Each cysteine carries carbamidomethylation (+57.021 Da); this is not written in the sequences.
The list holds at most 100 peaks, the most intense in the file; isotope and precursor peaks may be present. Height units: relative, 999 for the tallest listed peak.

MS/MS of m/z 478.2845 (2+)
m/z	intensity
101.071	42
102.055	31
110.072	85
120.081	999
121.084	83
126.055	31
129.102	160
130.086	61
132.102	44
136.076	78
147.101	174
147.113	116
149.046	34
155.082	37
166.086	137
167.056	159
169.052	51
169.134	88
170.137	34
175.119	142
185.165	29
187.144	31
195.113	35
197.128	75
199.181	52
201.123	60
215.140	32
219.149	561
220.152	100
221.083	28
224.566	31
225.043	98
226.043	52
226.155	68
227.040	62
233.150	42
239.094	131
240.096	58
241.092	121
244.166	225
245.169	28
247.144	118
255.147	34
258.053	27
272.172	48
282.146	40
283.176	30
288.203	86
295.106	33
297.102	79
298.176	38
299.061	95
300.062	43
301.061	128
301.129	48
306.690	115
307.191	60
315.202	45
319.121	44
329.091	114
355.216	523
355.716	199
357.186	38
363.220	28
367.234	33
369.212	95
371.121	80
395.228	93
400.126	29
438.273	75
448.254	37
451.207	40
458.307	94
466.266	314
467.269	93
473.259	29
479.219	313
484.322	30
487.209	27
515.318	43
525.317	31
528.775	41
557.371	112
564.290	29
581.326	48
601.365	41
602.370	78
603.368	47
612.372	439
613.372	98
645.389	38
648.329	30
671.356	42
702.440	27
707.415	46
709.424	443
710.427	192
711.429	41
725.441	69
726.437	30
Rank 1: VFPPSLAPK [0.99]
Modified residues: none | Elemental formula: C47H74N10O11 | Calculated mass: 954.5539 Da | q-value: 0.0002 | Protein match: Uncharacterized protein (CHLRE_10g458600v5, A0A2K3DBQ1) | Position in protein: 40-48 | Observed mass: 954.554 Da | Order not shown by the fragments: V1-F2, S5-L6
Peak annotations: 120.081 -> immonium F; 121.084 -> immonium F 13C; 129.102 -> y1-H2O; 130.086 -> y1-NH3; 147.113 -> y1; 195.113 -> int PP; 201.123 -> int SL; 219.149 -> a2; 220.152 -> a2 13C; 226.155 -> y2-H2O; 244.166 -> y2; 245.169 -> y2 13C; 247.144 -> b2; 282.146 -> int PPS; 298.176 -> y3-NH3; 306.690 -> y6^2+; 307.191 -> y6^2+ 13C; 315.202 -> y3; 355.216 -> y7^2+; 355.716 -> y7^2+ 13C; 369.212 -> int PSLA; 395.228 -> int PPSL; 466.266 -> int PPSLA; 467.269 -> int PPSLA 13C; 515.318 -> y5; 612.372 -> y6; 613.372 -> y6 13C; 709.424 -> y7; 710.427 -> y7 13C; 711.429 -> y7 13C2

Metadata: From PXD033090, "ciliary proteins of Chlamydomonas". Species sampled: Chlamydomonas reinhardtii. Sample details: strain: 21gr (CC-1690, mt+); genotype: wild type; material: cilia. The peptides come from proteins digested with trypsin. MS instrument: Q Exactive HF | fragmentation: HCD.